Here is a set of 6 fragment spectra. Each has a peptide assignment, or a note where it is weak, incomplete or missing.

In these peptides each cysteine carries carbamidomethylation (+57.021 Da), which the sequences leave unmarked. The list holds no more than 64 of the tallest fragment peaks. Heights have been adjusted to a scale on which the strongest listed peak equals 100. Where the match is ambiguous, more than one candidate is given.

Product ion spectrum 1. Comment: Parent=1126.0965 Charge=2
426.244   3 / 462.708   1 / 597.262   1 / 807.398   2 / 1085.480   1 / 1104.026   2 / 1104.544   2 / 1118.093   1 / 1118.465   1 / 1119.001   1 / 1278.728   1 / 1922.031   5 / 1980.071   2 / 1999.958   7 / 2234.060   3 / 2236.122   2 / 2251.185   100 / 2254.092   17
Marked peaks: 426.24 = y4 | 1922.03 = y20 | 597.26 = b7 | 807.40 = b9 +PI | 2251.19 = precursor
Sequence: GSQGPP[+15.9949]GPIGPPGLIGEQGIPGPR [0.35] / none of these [0.65]
Observed mass: 2250.178 Da

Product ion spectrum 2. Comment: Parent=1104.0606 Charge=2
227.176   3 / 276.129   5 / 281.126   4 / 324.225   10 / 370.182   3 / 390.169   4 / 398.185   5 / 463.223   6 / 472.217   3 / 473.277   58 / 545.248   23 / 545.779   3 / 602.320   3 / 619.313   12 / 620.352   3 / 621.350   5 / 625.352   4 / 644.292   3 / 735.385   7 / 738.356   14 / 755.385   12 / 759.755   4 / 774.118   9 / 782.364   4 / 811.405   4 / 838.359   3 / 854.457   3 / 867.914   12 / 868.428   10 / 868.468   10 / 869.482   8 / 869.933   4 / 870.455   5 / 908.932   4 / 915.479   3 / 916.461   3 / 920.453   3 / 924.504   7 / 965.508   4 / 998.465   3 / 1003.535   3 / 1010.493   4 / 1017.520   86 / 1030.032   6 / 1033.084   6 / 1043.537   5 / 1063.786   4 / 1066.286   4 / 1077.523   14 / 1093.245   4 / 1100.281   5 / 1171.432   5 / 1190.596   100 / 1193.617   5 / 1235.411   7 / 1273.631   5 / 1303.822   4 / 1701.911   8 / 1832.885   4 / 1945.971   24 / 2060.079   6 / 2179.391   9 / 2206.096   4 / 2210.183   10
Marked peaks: 473.28 = y4 | 620.35 = y5 +F | 920.45 = y7 +WN | 1017.52 = y8 +P | 463.22 = b4 | 619.31 = b6 +GV | 1077.52 = b10 | 1190.60 = b11 +I | 867.91 = b15++ | 916.46 = b16++ +P | 227.18 = int II | 324.23 = int IIP | 545.25 = int PWNF | 755.39 = int PWNFPL
Sequence: HEPVGVCGQIIPWNFPLLM [0.90]
Modified residues: only the fixed ones | Calculated monoisotopic mass: 2206.1067 Da | Observed mass: 2206.107 Da | Termini: one end was not made by the enzyme

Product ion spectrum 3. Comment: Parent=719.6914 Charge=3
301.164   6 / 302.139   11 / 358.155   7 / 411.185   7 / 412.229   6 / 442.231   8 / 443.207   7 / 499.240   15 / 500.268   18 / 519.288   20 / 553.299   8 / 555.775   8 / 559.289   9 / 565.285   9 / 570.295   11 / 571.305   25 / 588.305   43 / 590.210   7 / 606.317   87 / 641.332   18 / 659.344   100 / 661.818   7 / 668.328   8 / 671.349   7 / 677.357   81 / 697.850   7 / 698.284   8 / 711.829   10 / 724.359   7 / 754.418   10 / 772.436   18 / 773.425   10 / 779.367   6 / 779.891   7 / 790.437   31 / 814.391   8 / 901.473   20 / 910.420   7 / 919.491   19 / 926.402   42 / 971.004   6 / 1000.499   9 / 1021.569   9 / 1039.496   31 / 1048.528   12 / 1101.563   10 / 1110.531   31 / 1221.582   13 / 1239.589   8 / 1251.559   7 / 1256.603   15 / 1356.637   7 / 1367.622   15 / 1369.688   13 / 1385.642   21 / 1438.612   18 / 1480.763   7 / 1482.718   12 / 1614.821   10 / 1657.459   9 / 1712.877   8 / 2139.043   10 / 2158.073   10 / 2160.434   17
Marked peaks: 519.29 = y5 | 588.31 = y6 +S[-18.0106] | 659.34 = y7 +A | 772.44 = y8 +L | 901.47 = y9 +E | 1101.56 = y11 +AE | 814.39 = b7 | 1256.60 = b11 | 1385.64 = b12 +E | 301.16 = y3-H2O | 570.30 = y6-H2O | 641.33 = y7-H2O | 754.42 = y8-H2O | 442.23 = y9-H2O++ | 411.19 = b4-NH3 | 668.33 = b6-NH3 | 926.40 = b8-NH3 | 1039.50 = b9-NH3 | 1110.53 = b10-NH3 | 555.78 = b10-NH3++ | 1239.59 = b11-NH3 | 1367.62 = b12-H2O | 500.27 = int LEKE
Sequence: QADLEKEELAEELAS[-18.0106]SLSGR [0.30] / none of these [0.70]
Observed mass: 2156.052 Da

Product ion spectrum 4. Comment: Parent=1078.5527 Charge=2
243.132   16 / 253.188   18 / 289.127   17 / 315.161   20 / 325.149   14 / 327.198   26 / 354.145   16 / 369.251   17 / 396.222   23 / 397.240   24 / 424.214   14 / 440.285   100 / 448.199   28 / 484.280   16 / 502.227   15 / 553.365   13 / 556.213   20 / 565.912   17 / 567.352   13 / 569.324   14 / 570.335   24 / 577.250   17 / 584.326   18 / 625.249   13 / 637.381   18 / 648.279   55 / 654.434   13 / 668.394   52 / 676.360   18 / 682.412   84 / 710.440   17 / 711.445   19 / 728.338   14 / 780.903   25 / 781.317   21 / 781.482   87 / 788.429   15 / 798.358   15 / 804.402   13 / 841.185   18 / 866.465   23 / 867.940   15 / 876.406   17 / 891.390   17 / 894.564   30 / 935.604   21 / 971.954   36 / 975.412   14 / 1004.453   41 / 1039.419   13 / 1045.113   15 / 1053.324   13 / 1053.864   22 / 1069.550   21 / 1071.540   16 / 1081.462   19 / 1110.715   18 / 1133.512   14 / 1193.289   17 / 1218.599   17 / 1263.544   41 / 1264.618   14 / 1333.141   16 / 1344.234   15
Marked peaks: none
Sequence: not identified
Observed mass: 2155.091 Da

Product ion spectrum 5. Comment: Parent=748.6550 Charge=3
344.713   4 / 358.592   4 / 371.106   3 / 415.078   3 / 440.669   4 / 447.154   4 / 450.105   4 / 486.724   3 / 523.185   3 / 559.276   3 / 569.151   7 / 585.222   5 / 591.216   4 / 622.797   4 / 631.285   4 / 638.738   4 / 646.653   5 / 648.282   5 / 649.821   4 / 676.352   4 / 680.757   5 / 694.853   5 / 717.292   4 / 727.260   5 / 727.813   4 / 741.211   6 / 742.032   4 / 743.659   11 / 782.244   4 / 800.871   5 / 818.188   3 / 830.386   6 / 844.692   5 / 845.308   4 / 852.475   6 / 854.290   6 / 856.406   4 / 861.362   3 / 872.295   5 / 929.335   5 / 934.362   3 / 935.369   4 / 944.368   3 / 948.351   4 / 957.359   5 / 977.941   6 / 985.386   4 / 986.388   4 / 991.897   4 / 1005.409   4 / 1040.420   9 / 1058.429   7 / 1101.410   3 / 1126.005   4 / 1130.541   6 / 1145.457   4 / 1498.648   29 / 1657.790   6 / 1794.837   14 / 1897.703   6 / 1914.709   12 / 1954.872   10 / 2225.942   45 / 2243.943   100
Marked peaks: none
Sequence: no confident match
Observed mass: 2242.943 Da

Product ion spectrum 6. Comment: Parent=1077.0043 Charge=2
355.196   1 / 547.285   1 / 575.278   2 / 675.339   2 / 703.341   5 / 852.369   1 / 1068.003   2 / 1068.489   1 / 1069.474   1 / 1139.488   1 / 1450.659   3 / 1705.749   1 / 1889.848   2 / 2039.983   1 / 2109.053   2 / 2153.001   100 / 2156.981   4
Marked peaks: 852.37 = y7 | 1139.49 = y10 +ATD | 1450.66 = y13 +PTL | 355.20 = b4 | 575.28 = b6 +GY | 703.34 = b7 +Q | 547.29 = a6 | 675.34 = a7 | 1068.00 = precursor-H2O++ | 1068.49 = precursor-NH3++ | 2153.00 = precursor
Sequence: PSAVGYQPTLATDMGTMQER [0.90]
Modified residues: none | Calculated monoisotopic mass: 2151.9929 Da | Observed mass: 2151.994 Da | Termini: one end was not made by the enzyme

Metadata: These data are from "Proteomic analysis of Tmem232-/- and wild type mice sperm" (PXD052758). Origin (species): Mus musculus. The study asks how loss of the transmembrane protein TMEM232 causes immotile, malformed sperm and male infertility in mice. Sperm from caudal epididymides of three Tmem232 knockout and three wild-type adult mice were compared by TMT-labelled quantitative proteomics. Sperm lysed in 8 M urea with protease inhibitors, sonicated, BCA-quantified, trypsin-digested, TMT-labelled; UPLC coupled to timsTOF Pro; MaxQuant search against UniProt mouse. The digestion used trypsin. Instrument = timsTOF Pro. The peak lists were processed by MaxQuant, which moves fragments of known charge to their 1+ m/z.